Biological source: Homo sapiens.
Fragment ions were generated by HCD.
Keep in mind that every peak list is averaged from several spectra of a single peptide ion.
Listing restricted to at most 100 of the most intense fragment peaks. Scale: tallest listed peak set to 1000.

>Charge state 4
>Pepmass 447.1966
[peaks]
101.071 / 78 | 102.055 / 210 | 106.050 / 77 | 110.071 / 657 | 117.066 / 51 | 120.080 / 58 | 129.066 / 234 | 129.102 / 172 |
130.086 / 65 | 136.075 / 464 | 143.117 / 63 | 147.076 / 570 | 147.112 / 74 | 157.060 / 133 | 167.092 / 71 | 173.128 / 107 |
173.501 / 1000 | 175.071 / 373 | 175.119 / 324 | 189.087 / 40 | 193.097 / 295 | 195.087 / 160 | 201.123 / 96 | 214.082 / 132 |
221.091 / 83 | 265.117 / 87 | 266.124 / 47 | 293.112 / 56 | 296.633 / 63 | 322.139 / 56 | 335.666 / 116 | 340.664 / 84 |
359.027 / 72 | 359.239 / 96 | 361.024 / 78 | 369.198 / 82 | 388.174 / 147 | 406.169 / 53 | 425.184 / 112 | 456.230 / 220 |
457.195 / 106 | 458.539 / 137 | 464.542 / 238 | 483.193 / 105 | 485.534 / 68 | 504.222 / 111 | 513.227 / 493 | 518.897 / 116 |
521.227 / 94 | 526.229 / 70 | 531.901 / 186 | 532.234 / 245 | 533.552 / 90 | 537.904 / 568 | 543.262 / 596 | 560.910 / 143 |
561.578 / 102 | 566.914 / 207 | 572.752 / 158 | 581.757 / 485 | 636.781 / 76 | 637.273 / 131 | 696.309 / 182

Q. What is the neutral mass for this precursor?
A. 1784.757 Da; that is (m/z − 1.00728) times 4.

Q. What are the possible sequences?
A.
1. SSGYTQHGSGSGHSSGHR	very strong

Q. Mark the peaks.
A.
| m/z | ion |
|---|---|
| 101.071 | imm(Q) |
| 110.071 | imm(H) |
| 136.075 | imm(Y) |
| 147.076 | a2 |
| 157.060 | b2-H2O |
| 167.092 | int(HG-CO) |
| 175.071 | b2 |
| 175.119 | y1 |
| 193.097 | int(GY-CO) |
| 195.087 | int(HG) |
| 214.082 | b3-H2O |
| 221.091 | int(GY) |
| 265.117 | int(YT) |
| 266.124 | int(QH) |
| 322.139 | int(GYT) |
| 340.664 | y6^2 |
| 369.198 | y3 |
| 388.174 | y12^3 |
| 456.230 | y4 |
| 464.542 | y14^3 |
| 504.222 | y11-H2O^2 |
| 513.227 | y11^2 |
| 518.897 | y15^3 |
| 543.262 | y5 |
| 566.914 | y17^3 |
| 572.752 | y12-H2O^2 |
| 581.757 | y12^2 |
| 636.781 | y13-H2O^2 |
| 637.273 | y13-NH3^2 |
| 696.309 | y14^2 |

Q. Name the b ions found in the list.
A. b2.